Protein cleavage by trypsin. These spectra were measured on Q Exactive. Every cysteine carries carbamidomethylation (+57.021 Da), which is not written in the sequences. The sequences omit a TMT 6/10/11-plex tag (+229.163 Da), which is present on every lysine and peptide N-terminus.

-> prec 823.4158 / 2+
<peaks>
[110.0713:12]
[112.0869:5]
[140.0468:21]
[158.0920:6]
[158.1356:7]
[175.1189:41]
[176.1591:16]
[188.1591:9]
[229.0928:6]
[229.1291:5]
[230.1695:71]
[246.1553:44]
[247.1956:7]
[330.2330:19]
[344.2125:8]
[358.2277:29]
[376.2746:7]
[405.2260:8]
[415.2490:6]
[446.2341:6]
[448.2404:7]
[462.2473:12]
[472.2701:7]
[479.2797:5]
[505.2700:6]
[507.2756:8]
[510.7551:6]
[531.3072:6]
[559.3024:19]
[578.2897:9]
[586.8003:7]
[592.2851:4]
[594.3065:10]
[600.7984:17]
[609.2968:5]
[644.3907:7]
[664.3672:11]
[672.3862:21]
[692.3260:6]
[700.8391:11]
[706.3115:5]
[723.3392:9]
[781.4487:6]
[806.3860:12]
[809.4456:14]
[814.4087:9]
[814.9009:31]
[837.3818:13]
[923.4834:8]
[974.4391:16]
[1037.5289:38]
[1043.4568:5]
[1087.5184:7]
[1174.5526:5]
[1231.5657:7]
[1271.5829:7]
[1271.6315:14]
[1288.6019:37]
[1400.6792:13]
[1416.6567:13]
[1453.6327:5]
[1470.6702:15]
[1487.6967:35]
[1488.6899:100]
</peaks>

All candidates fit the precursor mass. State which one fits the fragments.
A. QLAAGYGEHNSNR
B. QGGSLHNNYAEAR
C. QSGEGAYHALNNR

B

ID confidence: very high, 99%
Labelled peaks: y1 175.1189 | y2 246.1553 | y4 446.2341 | y5 609.2968 | y6 723.3392 | y7 837.3818 | y8 974.4391 | y9 1087.5184 | y10 1174.5526 | y12 1288.6019 | b1 358.2277 | b2 415.2490 | b3 472.2701 | b4 559.3024 | b5 672.3862 | b6 809.4456 | b6^2+ 405.2260 | b7 923.4834 | b7^2+ 462.2473 | b8 1037.5289 | b9^2+ 600.7984 | b10 1271.6315 | b11 1400.6792 | b11^2+ 700.8391 | y1-NH3 158.0920 | y2-NH3 229.1291 | y6-NH3 706.3115 | y12-NH3 1271.5829 | b8-NH3^2+ 510.7551 | b9-NH3^2+ 592.2851 | b11-NH3^2+ 692.3260 | a1 330.2330 | a4 531.3072 | a5 644.3907 | a6 781.4487 | p-H2O^2+ 814.4087 | p-NH3^2+ 814.9009 | internal NN 229.0928 | immonium H 110.0713 | immonium R-NH3 112.0869 | whole tag 230.1695